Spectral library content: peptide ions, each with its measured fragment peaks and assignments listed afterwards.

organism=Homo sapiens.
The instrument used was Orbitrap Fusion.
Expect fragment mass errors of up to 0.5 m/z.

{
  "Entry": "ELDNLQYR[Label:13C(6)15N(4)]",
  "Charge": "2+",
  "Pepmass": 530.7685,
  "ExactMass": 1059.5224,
  "ions": [[120.11, 100], [121.10, 10], [129.11, 22], [136.09, 24, "Imm-Y"], [137.11, 12], [141.05, 10], [167.11, 14, "y1-H2O"], [169.11, 10], [170.08, 9], [173.15, 8], [175.14, 10], [185.13, 53, "y1"], [186.09, 12], [197.20, 71], [198.20, 14], [201.13, 8], [205.14, 8], [215.16, 68, "a2"], [216.15, 9], [217.18, 10], [225.11, 27, "b2-H2O"], [226.11, 18], [230.07, 22], [237.16, 11], [243.21, 11, "b2"], [244.22, 8], [251.16, 21], [298.23, 10], [304.12, 7], [315.22, 8], [330.13, 13, "a3"], [340.14, 13, "b3-H2O"], [343.19, 11], [348.19, 51, "y2"], [349.16, 8], [409.16, 27], [410.24, 7], [437.12, 12], [454.24, 9, "b4-H2O"], [458.29, 13], [459.27, 18], [476.25, 57, "y3"], [477.18, 10, "y3 isotope"], [486.27, 14], [510.29, 10], [547.42, 7], [567.34, 10, "b5-H2O"], [589.35, 46, "y4"], [590.35, 13, "y4 isotope"], [599.32, 10], [607.40, 65], [608.41, 19], [669.39, 8], [686.40, 9], [703.41, 54, "y5"], [704.41, 18, "y5 isotope"], [722.37, 12], [795.42, 8], [801.39, 23, "y6-NH3"], [802.33, 9, "y6-NH3 isotope"], [818.38, 89, "y6"], [819.37, 34, "y6 isotope"], [829.41, 10], [851.43, 13]]
}
How sure: confident

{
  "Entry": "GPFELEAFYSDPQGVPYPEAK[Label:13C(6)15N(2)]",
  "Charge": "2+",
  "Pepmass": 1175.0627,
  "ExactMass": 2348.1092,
  "ions": [[217.11, 10], [226.17, 24, "y2"], [227.12, 10], [245.12, 8], [261.12, 7], [274.12, 6, "a3"], [283.17, 6], [284.20, 6], [298.17, 16], [302.11, 10, "b3"], [316.12, 6], [354.21, 6], [374.17, 16], [382.21, 9], [385.18, 5], [403.24, 7, "a4"], [413.19, 6, "b4-H2O"], [431.20, 15, "b4"], [434.27, 8, "y4-H2O"], [451.26, 5], [452.28, 86, "y4"], [453.27, 14, "y4 isotope"], [487.23, 15], [497.22, 5], [498.23, 6], [516.24, 9, "a5"], [526.28, 5, "b5-H2O"], [544.28, 7, "b5"], [545.32, 6], [558.28, 8], [615.33, 9, "y5"], [616.27, 6], [642.26, 5], [655.35, 5, "b6-H2O"], [673.28, 8, "b6"], [694.32, 5, "y6-H2O"], [711.55, 9], [712.39, 100, "y6"], [713.36, 37, "y6 isotope"], [714.34, 9], [744.32, 8, "b7"], [745.28, 5, "b7 isotope"], [747.24, 6], [773.42, 5], [811.47, 5, "y7"], [812.40, 5], [863.38, 5, "a8"], [868.40, 12, "y8"], [869.45, 7, "y8 isotope"], [891.50, 7, "b8"], [1054.41, 5, "b9"], [1093.55, 53, "y10"], [1094.53, 34, "y10 isotope"], [1095.51, 7], [1208.60, 6, "y11"], [1295.53, 11, "y12"], [1296.59, 8, "y12 isotope"], [1410.78, 6], [1458.66, 10, "y13"], [1459.60, 9, "y13 isotope"], [1605.64, 7, "y14"], [1606.66, 8, "y14 isotope"], [1676.67, 6, "y15"], [1677.66, 6, "y15 isotope"]]
}
How sure: confident

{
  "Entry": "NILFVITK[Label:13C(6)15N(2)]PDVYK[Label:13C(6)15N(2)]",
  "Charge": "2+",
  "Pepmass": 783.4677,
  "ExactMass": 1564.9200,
  "ions": [[136.15, 10, "Imm-Y"], [137.10, 20, "y1-H2O"], [147.06, 4], [155.10, 19, "y1"], [183.12, 10], [185.09, 8], [199.24, 5], [200.14, 100, "a2"], [201.10, 13], [213.11, 8], [215.10, 4], [219.14, 5], [227.20, 6], [228.11, 77, "b2"], [229.10, 13], [233.19, 10], [235.16, 5], [238.12, 13], [247.08, 7], [261.12, 20], [262.10, 5], [312.15, 11], [313.16, 5], [318.20, 14, "y2"], [324.17, 4, "b3-NH3"], [341.17, 56, "b3"], [342.15, 10], [360.15, 14], [417.24, 10, "y3"], [447.14, 4], [448.29, 5], [461.26, 5], [474.24, 4], [475.19, 8], [488.24, 18, "b4"], [489.27, 4, "b4 isotope"], [490.35, 7, "y8 2+"], [539.96, 8, "y9 2+"], [587.40, 8, "b5"], [611.36, 6, "y5-H2O"], [613.35, 6, "y10 2+"], [628.43, 5], [629.28, 54, "y5"], [630.27, 16, "y5 isotope"], [662.28, 6], [670.12, 9, "y11 2+"], [747.36, 4, "y6-H2O"], [765.42, 15, "y6"], [766.58, 5, "y6 isotope"], [825.32, 4], [866.43, 33, "y7"], [867.41, 11, "y7 isotope"], [908.46, 5], [979.52, 44, "y8"], [980.52, 17, "y8 isotope"], [1071.53, 5], [1078.55, 38, "y9"], [1079.53, 16, "y9 isotope"], [1138.69, 5], [1224.64, 5], [1225.64, 39, "y10"], [1226.60, 24, "y10 isotope"], [1338.70, 19, "y11"], [1339.73, 13, "y11 isotope"]]
}
How sure: confident

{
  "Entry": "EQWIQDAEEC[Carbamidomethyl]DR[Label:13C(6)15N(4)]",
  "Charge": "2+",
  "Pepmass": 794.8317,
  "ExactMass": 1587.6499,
  "ions": [[136.10, 20], [137.11, 17], [147.08, 10], [159.07, 69, "Imm-W"], [175.07, 18], [185.07, 46, "y1"], [187.08, 16], [201.09, 9], [207.08, 16], [240.11, 34, "b2-H2O"], [241.07, 14], [258.04, 46, "b2"], [272.17, 26], [288.17, 100], [289.17, 16], [296.08, 13], [314.11, 14], [349.20, 10], [387.17, 10], [398.14, 14], [426.16, 34, "b3-H2O"], [427.08, 18], [428.14, 9], [444.18, 20, "b3"], [460.20, 11, "y3"], [513.09, 11], [589.23, 18, "y4"], [629.41, 10], [663.32, 11], [678.01, 57], [678.91, 11], [718.24, 14, "y5"], [763.79, 10], [770.45, 9], [771.35, 18], [789.31, 47, "y6"], [790.26, 20, "y6 isotope"], [800.28, 28, "b6"], [801.35, 14, "b6 isotope"], [904.31, 40, "y7"], [905.26, 21, "y7 isotope"], [970.47, 30], [971.42, 18], [1014.41, 18], [1015.35, 31, "y8-NH3"], [1016.37, 21, "y8-NH3 isotope"], [1032.29, 69, "y8"], [1033.33, 43, "y8 isotope"], [1034.28, 12], [1041.44, 22], [1042.45, 15], [1067.40, 26], [1068.37, 16], [1092.57, 10], [1145.43, 40, "y9"], [1146.40, 31, "y9 isotope"], [1147.40, 12], [1257.51, 12], [1258.44, 13], [1331.49, 31, "y10"], [1332.49, 17, "y10 isotope"], [1333.43, 10], [1354.53, 18], [1355.55, 12]]
}
How sure: confident

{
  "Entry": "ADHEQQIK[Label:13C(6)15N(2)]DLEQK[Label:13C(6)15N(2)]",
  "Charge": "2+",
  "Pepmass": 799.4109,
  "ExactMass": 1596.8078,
  "ions": [[137.15, 100, "y1-H2O"], [147.02, 20], [155.09, 31, "y1"], [185.09, 18], [229.10, 19], [247.05, 21], [247.98, 20], [258.08, 18], [265.08, 48, "y2-H2O"], [266.10, 77, "y2-NH3"], [267.02, 18], [283.17, 48, "y2"], [306.12, 39, "b3-H2O"], [324.07, 79, "b3"], [358.14, 24], [368.14, 26], [394.12, 30], [425.23, 18, "a4"], [435.20, 18, "b4-H2O"], [453.17, 59, "b4"], [454.16, 25], [525.26, 42, "y4"], [563.28, 19, "b5-H2O"], [581.22, 39, "b5"], [584.38, 21], [598.23, 28], [622.37, 20, "y5-H2O"], [629.50, 19], [640.40, 56, "y5"], [697.89, 30], [706.38, 94, "y11 2+"], [709.24, 59, "b6"], [710.19, 25, "b6 isotope"], [722.54, 26, "b12 2+"], [735.33, 27], [737.91, 26], [750.48, 20], [759.47, 22], [764.13, 24, "y12 2+"], [766.92, 20], [776.42, 64, "y6"], [777.42, 20, "y6 isotope"], [780.69, 25], [790.49, 57, "precursor-H2O 2+"], [805.31, 23, "b7-NH3"], [822.34, 61, "b7"], [823.34, 36, "b7 isotope"], [863.47, 19], [890.47, 20], [908.47, 23], [1000.43, 21], [1017.41, 18, "y8"], [1044.33, 22], [1055.39, 22, "b9-H2O"], [1073.42, 27, "b9"], [1074.41, 21, "b9 isotope"], [1127.56, 19, "y9-H2O"], [1128.48, 39], [1129.54, 21], [1145.55, 25, "y9"], [1274.57, 35, "y10"], [1275.55, 20, "y10 isotope"], [1315.54, 25, "b11"], [1363.57, 30]]
}
How sure: confident

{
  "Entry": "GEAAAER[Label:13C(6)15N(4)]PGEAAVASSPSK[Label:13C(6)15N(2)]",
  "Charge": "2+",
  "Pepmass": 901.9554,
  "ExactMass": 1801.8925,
  "ions": [[155.11, 27, "y1"], [157.03, 10], [158.96, 9, "a2"], [185.05, 12], [186.97, 11, "b2"], [242.10, 31, "y2"], [258.05, 16, "b3"], [321.13, 12, "y3-H2O"], [329.11, 9, "b4"], [339.17, 100, "y3"], [340.13, 31], [426.21, 36, "y4"], [513.33, 24, "y5"], [525.38, 10, "b11 2+"], [561.16, 28], [584.27, 15, "y6"], [585.24, 10], [631.38, 9], [633.51, 10], [695.31, 18, "b7"], [696.22, 10, "b7 isotope"], [746.95, 11], [773.88, 14], [808.66, 12], [809.54, 20], [825.43, 8, "y9"], [836.19, 9], [884.46, 16], [893.68, 38], [894.38, 16], [904.26, 11], [978.38, 8, "b10"], [979.43, 8], [1076.77, 9], [1108.58, 10, "y12"], [1109.50, 13], [1120.48, 13, "b12"], [1121.49, 24], [1122.48, 13], [1192.52, 13], [1193.50, 8], [1219.50, 10, "b13"], [1220.58, 27], [1221.58, 13], [1262.55, 10], [1263.54, 10], [1264.50, 9], [1290.54, 12, "b14"], [1291.53, 27], [1292.59, 21], [1351.56, 9], [1378.62, 32], [1379.56, 13], [1404.63, 9], [1436.60, 15], [1437.66, 44], [1438.59, 22], [1439.60, 8], [1447.54, 16, "b16-NH3"], [1448.54, 15, "b16-NH3 isotope"], [1464.56, 12, "b16"], [1465.60, 57], [1466.57, 41], [1467.65, 22]]
}
How sure: confident